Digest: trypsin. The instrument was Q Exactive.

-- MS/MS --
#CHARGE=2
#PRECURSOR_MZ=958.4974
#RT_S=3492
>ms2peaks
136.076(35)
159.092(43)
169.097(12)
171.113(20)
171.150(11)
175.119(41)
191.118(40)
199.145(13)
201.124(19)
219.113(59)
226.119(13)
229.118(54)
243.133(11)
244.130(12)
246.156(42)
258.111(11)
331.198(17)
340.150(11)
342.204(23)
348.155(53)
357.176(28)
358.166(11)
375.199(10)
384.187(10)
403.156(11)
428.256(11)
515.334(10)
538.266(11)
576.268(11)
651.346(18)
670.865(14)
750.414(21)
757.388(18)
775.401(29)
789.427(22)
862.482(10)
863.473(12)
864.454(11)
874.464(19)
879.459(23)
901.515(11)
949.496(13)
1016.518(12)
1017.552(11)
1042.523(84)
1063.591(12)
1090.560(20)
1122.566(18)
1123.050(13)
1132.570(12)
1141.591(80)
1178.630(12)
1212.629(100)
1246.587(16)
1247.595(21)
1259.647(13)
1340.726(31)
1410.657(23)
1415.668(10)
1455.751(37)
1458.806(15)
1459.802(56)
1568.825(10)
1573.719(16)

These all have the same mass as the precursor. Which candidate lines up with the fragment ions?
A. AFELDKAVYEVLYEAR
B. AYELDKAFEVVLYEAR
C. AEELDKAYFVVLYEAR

The answer is A. b and y ions matched: 19 for A, 6 for B and 6 for C.

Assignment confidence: high
Annotation:
y(10)	1212.629
y(8)	1042.523
y(9)	1141.591
b(2)	219.113
int(LD)	229.118
b(3)	348.155
y(2)	246.156
y(1)	175.119
a(2)	191.118
y(12)	1455.751
Imm-Y	136.076
y(11)	1340.726
b(7)	775.401
y(7)	879.459
int(EVL)	342.204
y(6)	750.414
int(AV)	171.113
b(8)	874.464
int(LD-CO)	201.124
b(7)-H2O	757.388
y(5)	651.346
y(11)++	670.865
precursor-H2O++	949.496
int(DK)	244.130
b(5)	576.268
y(4)	538.266
int(EL)	243.133
y(13)	1568.825
y(3)	375.199